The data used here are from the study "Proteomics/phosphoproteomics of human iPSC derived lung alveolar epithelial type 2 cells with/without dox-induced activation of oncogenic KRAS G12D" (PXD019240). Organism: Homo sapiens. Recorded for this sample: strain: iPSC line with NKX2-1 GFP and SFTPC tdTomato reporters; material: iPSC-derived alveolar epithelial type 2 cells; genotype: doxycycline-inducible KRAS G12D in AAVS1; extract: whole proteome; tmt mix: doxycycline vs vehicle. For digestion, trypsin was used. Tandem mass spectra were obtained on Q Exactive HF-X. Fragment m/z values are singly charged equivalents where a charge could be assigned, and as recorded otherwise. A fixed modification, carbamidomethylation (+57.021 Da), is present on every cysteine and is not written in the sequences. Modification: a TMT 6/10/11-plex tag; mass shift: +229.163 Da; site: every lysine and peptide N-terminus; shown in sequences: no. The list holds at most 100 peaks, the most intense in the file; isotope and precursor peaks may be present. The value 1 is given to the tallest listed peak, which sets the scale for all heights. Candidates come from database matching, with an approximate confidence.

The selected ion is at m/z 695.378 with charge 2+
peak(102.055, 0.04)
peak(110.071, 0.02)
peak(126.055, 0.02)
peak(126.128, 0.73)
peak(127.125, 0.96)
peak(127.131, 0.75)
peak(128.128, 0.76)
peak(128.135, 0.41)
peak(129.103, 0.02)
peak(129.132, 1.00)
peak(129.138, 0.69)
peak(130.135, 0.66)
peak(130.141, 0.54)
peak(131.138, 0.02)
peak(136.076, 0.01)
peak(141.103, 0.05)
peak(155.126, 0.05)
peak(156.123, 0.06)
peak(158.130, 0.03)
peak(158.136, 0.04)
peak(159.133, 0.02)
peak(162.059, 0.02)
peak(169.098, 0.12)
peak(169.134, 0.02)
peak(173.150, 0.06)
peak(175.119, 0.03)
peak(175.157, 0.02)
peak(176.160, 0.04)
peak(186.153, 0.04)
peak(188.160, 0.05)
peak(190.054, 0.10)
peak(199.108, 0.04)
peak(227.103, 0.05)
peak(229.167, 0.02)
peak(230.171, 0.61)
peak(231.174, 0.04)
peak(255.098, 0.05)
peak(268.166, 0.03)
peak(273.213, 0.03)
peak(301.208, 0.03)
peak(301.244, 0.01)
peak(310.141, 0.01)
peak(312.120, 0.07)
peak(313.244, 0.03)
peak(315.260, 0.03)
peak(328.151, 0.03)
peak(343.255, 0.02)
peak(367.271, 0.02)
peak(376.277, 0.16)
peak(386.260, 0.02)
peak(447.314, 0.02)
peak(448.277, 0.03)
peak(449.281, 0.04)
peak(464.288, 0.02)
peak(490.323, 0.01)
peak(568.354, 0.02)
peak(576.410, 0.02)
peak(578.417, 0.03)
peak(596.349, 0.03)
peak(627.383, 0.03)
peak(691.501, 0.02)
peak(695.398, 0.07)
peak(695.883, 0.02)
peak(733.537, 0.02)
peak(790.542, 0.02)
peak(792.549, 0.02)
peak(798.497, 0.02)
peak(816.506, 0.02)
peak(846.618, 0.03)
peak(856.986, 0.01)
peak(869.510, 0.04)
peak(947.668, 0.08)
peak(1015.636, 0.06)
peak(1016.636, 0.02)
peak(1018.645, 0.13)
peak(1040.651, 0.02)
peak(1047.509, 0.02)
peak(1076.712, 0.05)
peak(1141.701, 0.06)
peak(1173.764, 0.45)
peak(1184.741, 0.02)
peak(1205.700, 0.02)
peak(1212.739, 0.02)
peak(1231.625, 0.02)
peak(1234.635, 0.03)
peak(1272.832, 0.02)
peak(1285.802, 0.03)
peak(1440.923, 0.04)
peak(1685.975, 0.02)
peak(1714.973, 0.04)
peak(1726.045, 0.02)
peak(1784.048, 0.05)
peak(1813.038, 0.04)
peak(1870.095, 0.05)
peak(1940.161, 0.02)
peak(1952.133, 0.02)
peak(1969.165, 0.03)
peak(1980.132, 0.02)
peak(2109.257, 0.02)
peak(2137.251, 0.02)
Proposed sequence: IFHLEVCSR
Confidence: 90%
PTMs: only the fixed ones
Elemental formula: C59[13C]4H101N16[15N]O16S
Monoisotopic mass: 1388.7437 Da
Share of listed intensity explained: 70%
Bonds covered: 5 of 8
Stretches of unproven order: L4-E5, V6-S8
Identified fragments:
102.055,E immonium
110.071,H immonium
126.128,reporter
127.125,reporter
127.131,reporter
128.128,reporter
128.135,reporter
129.132,reporter
129.138,reporter
130.135,reporter
130.141,reporter
131.138,reporter
175.119,y1
230.171,whole tag
231.174,whole tag 13C
315.260,a1
343.255,b1
490.323,b2
627.383,b3
869.510,b5
1047.509,y8